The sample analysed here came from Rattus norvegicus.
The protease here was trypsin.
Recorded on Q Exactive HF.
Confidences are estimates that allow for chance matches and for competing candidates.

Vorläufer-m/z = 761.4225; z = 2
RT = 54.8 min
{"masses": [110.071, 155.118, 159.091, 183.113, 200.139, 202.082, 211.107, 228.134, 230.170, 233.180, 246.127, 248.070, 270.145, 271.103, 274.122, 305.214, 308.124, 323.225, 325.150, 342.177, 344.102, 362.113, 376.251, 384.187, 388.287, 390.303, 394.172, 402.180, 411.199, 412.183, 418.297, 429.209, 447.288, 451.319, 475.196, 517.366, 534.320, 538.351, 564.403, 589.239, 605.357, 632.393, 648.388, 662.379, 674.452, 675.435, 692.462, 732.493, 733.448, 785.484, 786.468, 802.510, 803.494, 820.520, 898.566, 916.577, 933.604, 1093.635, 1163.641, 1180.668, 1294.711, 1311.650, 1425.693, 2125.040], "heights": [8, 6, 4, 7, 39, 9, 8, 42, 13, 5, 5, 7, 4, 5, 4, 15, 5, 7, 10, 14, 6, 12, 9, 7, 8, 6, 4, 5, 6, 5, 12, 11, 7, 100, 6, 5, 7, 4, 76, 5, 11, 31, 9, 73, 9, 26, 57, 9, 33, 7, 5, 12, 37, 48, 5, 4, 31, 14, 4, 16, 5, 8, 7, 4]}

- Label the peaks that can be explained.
  y1 +K[+304.2071] at 451.319, y2 +L at 564.403, y3 +Q at 692.462, y4 +Q at 820.520, y5 +L at 933.604, y6 +C[+57.0215] at 1093.635, y7 +S at 1180.668, y8 +N at 1294.711, b2 +NL at 228.134, b3 +N at 342.177, b4 +S at 429.209, b5 +C[+57.0215] at 589.239, y3-H2O at 674.452, y3-NH3 at 675.435, y4-H2O at 802.510, y4-NH3 at 803.494, y5-NH3 at 916.577, y7-NH3 at 1163.641, b2-NH3 at 211.107, b3-NH3 at 325.150, b4-H2O at 411.199, b4-NH3 at 412.183, a2 at 200.139, int. NS at 202.082, int. C[+57.0215]L-CO at 246.127, int. SC[+57.0215] at 248.070, int. C[+57.0215]L at 274.122, int. NSC[+57.0215]-H2O at 344.102, int. NSC[+57.0215] at 362.113, int. C[+57.0215]LQ at 402.180, int. LNSC[+57.0215] at 475.196, intact tag at 305.214

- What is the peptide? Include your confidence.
  NLNSC[+57.0215]LQQLK[+304.2071], very strong